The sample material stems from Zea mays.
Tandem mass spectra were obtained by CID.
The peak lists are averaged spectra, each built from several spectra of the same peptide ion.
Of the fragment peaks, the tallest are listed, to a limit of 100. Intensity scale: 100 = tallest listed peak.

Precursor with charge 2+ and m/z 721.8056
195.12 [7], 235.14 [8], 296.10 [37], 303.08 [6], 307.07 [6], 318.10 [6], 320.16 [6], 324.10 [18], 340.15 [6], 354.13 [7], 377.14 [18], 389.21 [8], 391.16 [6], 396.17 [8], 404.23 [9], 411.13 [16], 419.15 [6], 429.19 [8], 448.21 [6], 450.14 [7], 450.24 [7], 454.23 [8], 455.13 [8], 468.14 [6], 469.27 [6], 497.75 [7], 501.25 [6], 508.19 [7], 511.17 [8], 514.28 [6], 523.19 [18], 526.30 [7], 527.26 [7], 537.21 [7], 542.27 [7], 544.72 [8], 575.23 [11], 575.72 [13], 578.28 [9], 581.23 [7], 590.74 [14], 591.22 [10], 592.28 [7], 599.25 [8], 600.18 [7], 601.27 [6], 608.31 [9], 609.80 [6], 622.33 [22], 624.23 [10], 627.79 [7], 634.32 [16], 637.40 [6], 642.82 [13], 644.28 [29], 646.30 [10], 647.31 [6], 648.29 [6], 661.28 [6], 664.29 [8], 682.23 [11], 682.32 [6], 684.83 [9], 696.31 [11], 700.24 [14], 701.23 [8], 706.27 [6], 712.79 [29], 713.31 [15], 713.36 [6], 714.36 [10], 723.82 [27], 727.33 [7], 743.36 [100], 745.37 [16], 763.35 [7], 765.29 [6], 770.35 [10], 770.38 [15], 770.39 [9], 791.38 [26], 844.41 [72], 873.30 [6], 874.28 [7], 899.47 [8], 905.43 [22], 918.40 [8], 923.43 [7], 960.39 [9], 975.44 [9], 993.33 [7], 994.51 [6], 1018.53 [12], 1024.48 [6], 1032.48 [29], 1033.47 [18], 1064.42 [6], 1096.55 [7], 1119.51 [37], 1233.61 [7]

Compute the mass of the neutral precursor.
1441.597 Da, which is the difference m/z − 1.00728 multiplied by 2.

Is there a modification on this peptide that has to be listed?
Yes, carbamidomethylation on C1.

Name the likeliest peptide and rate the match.
C[+57.0215]YSGMTPEQVDR
Match probability: 99%

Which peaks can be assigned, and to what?
296.10 (a(2)), 324.10 (b(2)), 389.21 (y(3)), 411.13 (b(3)), 450.14 (b(4)-H2O), 454.23 (int. PEQV), 468.14 (b(4)), 646.30 (y(5)), 647.31 (y(5) isotope), 682.23 (b(6)-H2O), 700.24 (b(6)), 701.23 (b(6) isotope), 712.79 (precursor-H2O^2+), 713.31 (precursor-NH3^2+), 743.36 (y(6)), 844.41 (y(7)), 975.44 (y(8)), 1032.48 (y(9)), 1033.47 (y(9) isotope), 1119.51 (y(10))

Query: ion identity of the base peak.
Assignment for m/z 743.36: y(6), i.e. the last 6 residues (PEQVDR), charge 1+.

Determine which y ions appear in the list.
y3, y5, y6, y7, y8, y9 and y10.

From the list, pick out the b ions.
b2, b3, b4 and b6.

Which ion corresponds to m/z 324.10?
The annotation at m/z 324.10 is b(2), which stands for the first 2 residues (CY), charge 1+.